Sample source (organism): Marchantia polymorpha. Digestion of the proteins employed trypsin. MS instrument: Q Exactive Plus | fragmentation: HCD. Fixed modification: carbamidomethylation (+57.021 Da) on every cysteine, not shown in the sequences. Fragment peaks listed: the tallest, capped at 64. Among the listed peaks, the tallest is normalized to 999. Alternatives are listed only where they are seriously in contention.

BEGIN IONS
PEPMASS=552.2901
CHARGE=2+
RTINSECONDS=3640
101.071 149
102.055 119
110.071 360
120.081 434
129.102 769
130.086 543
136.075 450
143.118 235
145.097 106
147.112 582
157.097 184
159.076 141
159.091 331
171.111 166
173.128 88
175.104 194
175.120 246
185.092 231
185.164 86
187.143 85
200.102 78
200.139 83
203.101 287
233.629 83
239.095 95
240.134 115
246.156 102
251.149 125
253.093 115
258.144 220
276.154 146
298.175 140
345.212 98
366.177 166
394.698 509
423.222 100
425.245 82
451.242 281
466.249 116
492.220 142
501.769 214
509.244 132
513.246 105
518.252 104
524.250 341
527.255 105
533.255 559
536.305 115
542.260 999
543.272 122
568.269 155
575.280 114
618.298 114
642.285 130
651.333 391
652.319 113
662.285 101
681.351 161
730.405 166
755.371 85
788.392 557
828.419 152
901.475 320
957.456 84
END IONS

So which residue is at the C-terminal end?
It is lysine (K).

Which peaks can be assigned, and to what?
102.055 (E immonium), 110.071 (H immonium), 120.081 (F immonium), 129.102 (y1-18), 130.086 (y1-17), 147.112 (y1), 175.104 (a2), 185.092 (b2-18), 203.101 (b2), 251.149 (int LH), 253.093 (int HD), 258.144 (y2-18), 276.154 (y2), 298.175 (b3-18), 366.177 (int LHD), 394.698 (y6(2+)), 423.222 (y3), 451.242 (y7(2+)), 501.769 (y8(2+)), 513.246 (int HDLF), 536.305 (y4), 568.269 (b5), 651.333 (y5), 681.351 (b6), 788.392 (y6), 828.419 (b7), 901.475 (y7), 957.456 (b8)

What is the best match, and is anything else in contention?
TTLHDLFEK (very high)